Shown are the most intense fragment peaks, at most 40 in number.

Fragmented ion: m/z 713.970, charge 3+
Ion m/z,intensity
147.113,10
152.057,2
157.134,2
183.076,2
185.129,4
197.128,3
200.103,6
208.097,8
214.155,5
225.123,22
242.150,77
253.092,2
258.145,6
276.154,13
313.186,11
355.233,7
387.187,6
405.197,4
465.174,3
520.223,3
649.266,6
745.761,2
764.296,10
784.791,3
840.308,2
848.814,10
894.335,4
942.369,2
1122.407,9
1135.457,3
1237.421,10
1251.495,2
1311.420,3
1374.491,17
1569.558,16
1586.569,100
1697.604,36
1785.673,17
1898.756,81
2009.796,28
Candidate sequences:
1. LQLAQPDHDNEDDEDEEK - 0.99
Modified residues: none
Elemental formula: C86H130N24O40
Theoretical neutral mass: 2138.8876 Da
Explained intensity: 91%
Backbone bonds with an ion: 12 of 17
Protein: Nuclear anchorage protein 1 (anc-1, Q9N4M4)
Organism: Caenorhabditis elegans
Observed mass: 2138.888 Da
Stretches of unproven order: L1-Q2, A4-Q5, P6-D7, N10-D12
Annotation:
m/z 147.113: y_1
m/z 157.134: internal LA-CO
m/z 185.129: internal LA
m/z 200.103: internal AQ
m/z 214.155: a_2
m/z 225.123: b_2-NH3
m/z 242.150: b_2
m/z 253.092: internal DH
m/z 258.145: y_2-H2O
m/z 276.154: y_2
m/z 313.186: internal QLA
m/z 355.233: b_3
m/z 387.187: y_3-H2O
m/z 405.197: y_3
m/z 465.174: internal PDHD
m/z 520.223: y_4
m/z 649.266: y_5
m/z 764.296: y_6
m/z 784.791: y_13-H2O++
m/z 848.814: y_14-H2O++
m/z 1122.407: y_9
m/z 1237.421: y_10
m/z 1374.491: y_11
m/z 1586.569: y_13
m/z 1697.604: y_14-NH3
m/z 1785.673: y_15
m/z 1898.756: y_16
m/z 2009.796: y_17-NH3

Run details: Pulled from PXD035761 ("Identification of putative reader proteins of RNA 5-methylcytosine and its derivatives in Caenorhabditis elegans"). Sampled organism(s): Caenorhabditis elegans. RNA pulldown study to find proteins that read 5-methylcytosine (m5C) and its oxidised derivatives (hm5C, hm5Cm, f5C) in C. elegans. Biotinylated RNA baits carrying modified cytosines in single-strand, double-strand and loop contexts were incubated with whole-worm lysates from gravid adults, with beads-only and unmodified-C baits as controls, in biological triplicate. Conditions of this sample: material: whole worm lysate, RNA bait pulldown; time: gravid adult; medium: NGM plates with E. coli HB101. The proteins were cleaved with trypsin. Data acquired on Q Exactive. Processing: isotope clusters collapsed and converted to charge 1; other peaks left as measured.